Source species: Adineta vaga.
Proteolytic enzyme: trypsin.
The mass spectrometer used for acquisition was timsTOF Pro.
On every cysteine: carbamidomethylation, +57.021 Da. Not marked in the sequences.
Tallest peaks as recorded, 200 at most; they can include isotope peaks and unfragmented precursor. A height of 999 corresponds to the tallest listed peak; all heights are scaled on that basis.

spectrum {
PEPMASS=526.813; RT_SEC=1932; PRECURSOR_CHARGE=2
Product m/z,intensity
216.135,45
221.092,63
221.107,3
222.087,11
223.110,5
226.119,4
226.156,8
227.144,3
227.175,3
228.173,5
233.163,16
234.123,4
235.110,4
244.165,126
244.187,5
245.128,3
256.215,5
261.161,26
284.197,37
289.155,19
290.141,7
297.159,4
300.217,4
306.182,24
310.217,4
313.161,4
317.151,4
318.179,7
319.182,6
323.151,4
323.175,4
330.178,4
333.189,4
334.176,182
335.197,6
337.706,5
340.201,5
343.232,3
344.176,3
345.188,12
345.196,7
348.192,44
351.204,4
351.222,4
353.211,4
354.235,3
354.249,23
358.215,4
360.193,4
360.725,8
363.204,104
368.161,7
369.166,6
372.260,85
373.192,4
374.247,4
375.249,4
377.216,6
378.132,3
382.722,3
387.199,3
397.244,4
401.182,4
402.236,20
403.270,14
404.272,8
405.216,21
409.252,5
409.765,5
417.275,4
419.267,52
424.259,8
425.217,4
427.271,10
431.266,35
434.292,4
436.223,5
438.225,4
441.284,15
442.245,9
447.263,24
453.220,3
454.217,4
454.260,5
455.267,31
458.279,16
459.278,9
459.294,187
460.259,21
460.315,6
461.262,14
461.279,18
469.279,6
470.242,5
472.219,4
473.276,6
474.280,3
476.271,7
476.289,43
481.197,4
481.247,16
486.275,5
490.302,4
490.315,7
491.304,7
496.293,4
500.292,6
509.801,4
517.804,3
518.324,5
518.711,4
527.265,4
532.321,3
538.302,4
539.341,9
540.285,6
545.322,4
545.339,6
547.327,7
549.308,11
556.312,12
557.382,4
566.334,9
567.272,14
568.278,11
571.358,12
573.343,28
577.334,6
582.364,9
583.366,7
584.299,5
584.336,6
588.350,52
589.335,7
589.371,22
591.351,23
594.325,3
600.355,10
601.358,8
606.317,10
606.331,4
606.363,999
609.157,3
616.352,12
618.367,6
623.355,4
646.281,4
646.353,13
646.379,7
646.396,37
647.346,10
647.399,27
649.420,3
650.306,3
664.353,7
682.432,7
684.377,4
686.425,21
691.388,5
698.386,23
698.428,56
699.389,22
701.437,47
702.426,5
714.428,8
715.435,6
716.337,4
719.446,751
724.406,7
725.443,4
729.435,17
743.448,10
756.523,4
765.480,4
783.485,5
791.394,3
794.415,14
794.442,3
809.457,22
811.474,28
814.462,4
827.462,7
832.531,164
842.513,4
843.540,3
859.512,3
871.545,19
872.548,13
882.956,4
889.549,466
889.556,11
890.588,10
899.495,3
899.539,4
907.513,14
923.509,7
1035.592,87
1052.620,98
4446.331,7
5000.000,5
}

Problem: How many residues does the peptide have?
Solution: 9 amino acid residues.

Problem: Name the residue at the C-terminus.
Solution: K, lysine.

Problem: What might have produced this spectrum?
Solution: YGLIFSKPK
Est. probability: 99%

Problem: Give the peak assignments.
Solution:
  244.17 y2
  372.26 y3
  459.29 y4
  606.36 y5
  719.45 y6
  832.53 y7
  889.55 y8
  221.09 b2
  334.18 b3
  447.26 b4
  594.33 b5
  809.46 b7
  226.16 y2-H2O
  354.25 y3-H2O
  441.28 y4-H2O
  588.35 y5-H2O
  589.34 y5-NH3
  701.44 y6-H2O
  702.43 y6-NH3
  351.22 y6-H2O^2+
  871.55 y8-H2O
  306.18 a3
  419.27 a4
  566.33 a5
  517.80 prec-H2O^2+
  1052.62 prec
  216.14 internal SK
  227.18 internal LI
  233.16 internal IF-CO
  235.11 internal FS
  261.16 internal IF
  284.20 internal GLI
  345.20 internal FSK-H2O
  348.19 internal IFS
  363.20 internal FSK
  374.25 internal LIF
  431.27 internal GLIF
  460.26 internal FSKP
  461.28 internal LIFS
  476.29 internal IFSK
  872.55 y8-H2O 13C

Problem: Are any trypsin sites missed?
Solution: There are none.